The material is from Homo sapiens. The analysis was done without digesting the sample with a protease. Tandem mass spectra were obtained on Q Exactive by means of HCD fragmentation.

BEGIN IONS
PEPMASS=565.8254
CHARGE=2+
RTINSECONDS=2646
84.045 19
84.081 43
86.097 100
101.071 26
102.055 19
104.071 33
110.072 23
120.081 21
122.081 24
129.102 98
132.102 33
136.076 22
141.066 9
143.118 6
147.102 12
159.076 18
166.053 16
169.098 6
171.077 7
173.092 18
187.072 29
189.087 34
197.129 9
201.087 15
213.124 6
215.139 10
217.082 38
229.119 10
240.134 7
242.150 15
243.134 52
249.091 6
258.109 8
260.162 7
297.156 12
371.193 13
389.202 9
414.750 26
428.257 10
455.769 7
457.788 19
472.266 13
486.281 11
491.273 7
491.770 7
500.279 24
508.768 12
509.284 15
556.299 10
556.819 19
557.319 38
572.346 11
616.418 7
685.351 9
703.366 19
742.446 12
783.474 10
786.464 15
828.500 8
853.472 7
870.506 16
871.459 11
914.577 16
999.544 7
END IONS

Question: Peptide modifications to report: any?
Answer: No modification to report.

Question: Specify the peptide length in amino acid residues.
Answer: 10 amino acid residues.

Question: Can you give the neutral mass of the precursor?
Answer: (m/z − 1.00728) × 2 = 1129.636 Da.

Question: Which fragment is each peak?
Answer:
- 132.102: y_1
- 389.202: y_3
- 786.464: y_7
- 914.577: y_8
- 457.788: y_8++
- 217.082: b_2
- 572.346: b_5
- 742.446: b_7
- 870.506: b_8
- 999.544: b_9
- 500.279: b_9++
- 243.134: y_2-H2O
- 371.193: y_3-H2O
- 853.472: b_8-NH3
- 491.273: b_9-H2O++
- 491.770: b_9-NH3++
- 189.087: a_2
- 556.819: precursor-H2O++
- 557.319: precursor-NH3++
- 84.045: Imm-E-H2O
- 84.081: Imm-K-NH3
- 86.097: Imm-L/I
- 101.071: Imm-Q
- 102.055: Imm-E

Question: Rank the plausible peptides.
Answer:
- SEKKVGIQEL	confident